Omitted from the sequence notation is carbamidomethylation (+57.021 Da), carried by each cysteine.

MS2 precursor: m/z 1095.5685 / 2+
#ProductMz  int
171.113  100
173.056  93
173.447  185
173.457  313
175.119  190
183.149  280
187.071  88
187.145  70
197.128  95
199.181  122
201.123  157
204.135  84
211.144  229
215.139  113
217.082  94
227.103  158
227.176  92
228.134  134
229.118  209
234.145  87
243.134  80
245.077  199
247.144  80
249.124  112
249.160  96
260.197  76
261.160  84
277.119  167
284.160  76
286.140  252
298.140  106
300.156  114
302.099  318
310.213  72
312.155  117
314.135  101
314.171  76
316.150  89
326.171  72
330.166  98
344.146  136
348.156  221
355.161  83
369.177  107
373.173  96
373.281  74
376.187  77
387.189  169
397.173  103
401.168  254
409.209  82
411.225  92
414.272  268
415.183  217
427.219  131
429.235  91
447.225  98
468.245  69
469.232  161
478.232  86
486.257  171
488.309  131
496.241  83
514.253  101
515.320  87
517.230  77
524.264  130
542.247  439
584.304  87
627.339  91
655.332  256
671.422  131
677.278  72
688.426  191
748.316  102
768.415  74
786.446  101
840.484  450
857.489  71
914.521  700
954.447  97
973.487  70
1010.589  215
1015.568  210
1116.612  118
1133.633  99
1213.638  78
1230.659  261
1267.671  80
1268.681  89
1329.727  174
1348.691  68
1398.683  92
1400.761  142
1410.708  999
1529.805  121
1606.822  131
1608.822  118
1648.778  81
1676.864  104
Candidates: {"IGDEVFEAVNTTPESLDLIK": 0.99}
Modifications: none
Theoretical neutral mass: 2189.1103 Da
Precursor error: +5.5 ppm
Explained intensity: 42%
Backbone bonds with an ion: 15 of 19
From protein: UDP-N-acetylmuramoyl-L-alanyl-D-glutamate--2,6-diaminopimelate ligase (murE, D5RBF3)
Measured neutral mass: 2189.122 Da
Residues the ladder does not order: I1-G2, P13-E14, S15-L16, I19-K20
Fragment annotation:
260.197	y2
373.281	y3
488.309	y4
688.426	y6
914.521	y8
1015.568	y9
1116.612	y10
1230.659	y11
1329.727	y12
1400.761	y13
1529.805	y14
1676.864	y15
171.113	b2
286.140	b3
415.183	b4
514.253	b5
1213.638	y11-NH3
397.173	b4-H2O
496.241	b5-H2O
387.189	a4
486.257	a5
298.140	internal-SLD-H2O
300.156	internal-EAV
302.099	internal-GDE
312.155	internal-ESL-H2O
314.135	internal-PES
316.150	internal-SLD
330.166	internal-ESL
344.146	internal-DEV
348.156	internal-FEA
376.187	internal-EVF
401.168	internal-GDEV
427.219	internal-PESL
429.235	internal-SLDL
447.225	internal-VFEA
542.247	internal-PESLD
655.332	internal-PESLDL

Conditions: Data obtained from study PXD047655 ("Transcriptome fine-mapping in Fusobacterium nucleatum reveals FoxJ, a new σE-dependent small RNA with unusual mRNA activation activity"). Species: Fusobacterium nucleatum subsp. nucleatum ATCC 23726. Experimental condition: strain: ATCC 23726; material: cells; genome: NZ_CP028109.1. The enzyme used for digestion was trypsin. Instrument and fragmentation method: Orbitrap Fusion, HCD.